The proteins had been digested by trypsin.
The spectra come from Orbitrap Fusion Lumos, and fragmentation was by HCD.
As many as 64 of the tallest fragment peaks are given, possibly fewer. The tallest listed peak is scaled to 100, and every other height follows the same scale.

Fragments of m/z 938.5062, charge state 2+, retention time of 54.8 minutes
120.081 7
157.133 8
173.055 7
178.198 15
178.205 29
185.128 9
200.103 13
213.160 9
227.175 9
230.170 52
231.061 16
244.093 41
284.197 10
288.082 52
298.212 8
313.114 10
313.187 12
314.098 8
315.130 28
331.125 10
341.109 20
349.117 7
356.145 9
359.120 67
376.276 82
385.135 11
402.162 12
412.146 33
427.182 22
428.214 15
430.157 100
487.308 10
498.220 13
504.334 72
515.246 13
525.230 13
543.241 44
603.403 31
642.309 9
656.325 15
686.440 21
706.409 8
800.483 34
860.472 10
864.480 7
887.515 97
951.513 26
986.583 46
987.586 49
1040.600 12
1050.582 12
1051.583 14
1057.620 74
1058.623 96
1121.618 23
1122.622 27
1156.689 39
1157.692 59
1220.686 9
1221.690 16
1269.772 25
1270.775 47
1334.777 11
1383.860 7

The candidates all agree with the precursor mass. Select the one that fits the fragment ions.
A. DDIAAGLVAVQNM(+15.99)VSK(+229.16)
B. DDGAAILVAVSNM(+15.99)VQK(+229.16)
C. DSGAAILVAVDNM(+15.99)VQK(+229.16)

Chosen: B (DDGAAILVAVSNM(+15.99)VQK(+229.16)). b and y ion matches: 8 for A, 14 for B and 7 for C.

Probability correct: 0.99
Identified fragments: {"b5": 430.16, "y6-CH4SO": 887.52, "y8-CH4SO 13C": 1058.62, "y1": 376.28, "y8-CH4SO": 1057.62, "y2": 504.33, "b4": 359.12, "intact tag": 230.17, "b3": 288.08, "y7-CH4SO 13C": 987.59, "y7-CH4SO": 986.58, "b6": 543.24, "int(DGA)": 244.09, "y9-CH4SO": 1156.69, "y5-CH4SO": 800.48, "b5-H2O": 412.15, "y3": 603.40, "int(DGAA)": 315.13, "y8 13C": 1122.62, "y6": 951.51, "y10-CH4SO": 1269.77, "y8": 1121.62, "y4-CH4SO": 686.44, "b4-H2O": 341.11, "b2": 231.06, "b7": 656.33, "y7 13C": 1051.58, "int(GAA)": 200.10, "b6-H2O": 525.23, "a6": 515.25, "int(GAAI)": 313.19, "y7": 1050.58, "a5": 402.16, "y2-NH3": 487.31, "a4": 331.13, "int(LVA)": 284.20, "y9": 1220.69, "int(AIL)": 298.21, "y5": 864.48, "int(SNM(+15.99))": 349.12}